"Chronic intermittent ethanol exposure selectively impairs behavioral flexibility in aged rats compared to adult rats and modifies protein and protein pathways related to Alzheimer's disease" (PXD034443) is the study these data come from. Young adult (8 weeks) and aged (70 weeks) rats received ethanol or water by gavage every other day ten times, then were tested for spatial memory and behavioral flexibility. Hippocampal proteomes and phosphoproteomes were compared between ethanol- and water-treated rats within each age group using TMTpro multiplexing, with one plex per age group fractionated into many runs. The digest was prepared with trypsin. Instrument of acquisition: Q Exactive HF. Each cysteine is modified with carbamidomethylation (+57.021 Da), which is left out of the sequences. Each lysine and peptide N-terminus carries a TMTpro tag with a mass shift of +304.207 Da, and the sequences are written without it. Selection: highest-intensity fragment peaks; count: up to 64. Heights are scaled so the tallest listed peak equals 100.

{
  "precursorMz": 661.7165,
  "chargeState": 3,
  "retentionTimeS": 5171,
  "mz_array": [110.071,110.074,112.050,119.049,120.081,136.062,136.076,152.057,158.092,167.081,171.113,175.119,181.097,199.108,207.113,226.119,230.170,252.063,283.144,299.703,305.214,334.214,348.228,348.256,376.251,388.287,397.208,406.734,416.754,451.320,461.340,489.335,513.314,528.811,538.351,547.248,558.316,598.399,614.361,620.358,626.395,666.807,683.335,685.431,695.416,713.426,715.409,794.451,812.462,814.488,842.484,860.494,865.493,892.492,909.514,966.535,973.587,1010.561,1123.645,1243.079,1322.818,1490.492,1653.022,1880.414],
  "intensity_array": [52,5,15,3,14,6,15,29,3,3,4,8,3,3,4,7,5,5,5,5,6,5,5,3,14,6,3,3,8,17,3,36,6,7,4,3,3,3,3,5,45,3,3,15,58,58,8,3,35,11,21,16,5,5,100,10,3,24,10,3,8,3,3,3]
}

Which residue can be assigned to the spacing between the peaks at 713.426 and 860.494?
The separation is 147.068, consistent with phenylalanine (F) at residue mass 147.068.

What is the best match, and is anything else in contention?
ALHSFITPPTTPQLR - 99%

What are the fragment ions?
- imm H, 110.071
- imm F, 120.081
- y1-NH3, 158.092
- internal-TP-CO, 171.113
- y1, 175.119
- internal-TP-H2O, 181.097
- internal-TP, 199.108
- internal-PQ, 226.119
- intact tag, 305.214
- a1, 348.256
- b1, 376.251
- internal-TPPT, 397.208
- y7++, 406.734
- a2, 461.340
- b2, 489.335
- y4, 513.314
- b7-H2O++, 528.811
- a3, 598.399
- y5, 614.361
- b3, 626.395
- a4, 685.431
- b4-H2O, 695.416
- b4, 713.426
- y6, 715.409
- y7-H2O, 794.451
- y7, 812.462
- b5-H2O, 842.484
- b5, 860.494
- y8-NH3, 892.492
- y8, 909.514
- b6, 973.587
- y9, 1010.561
- y10, 1123.645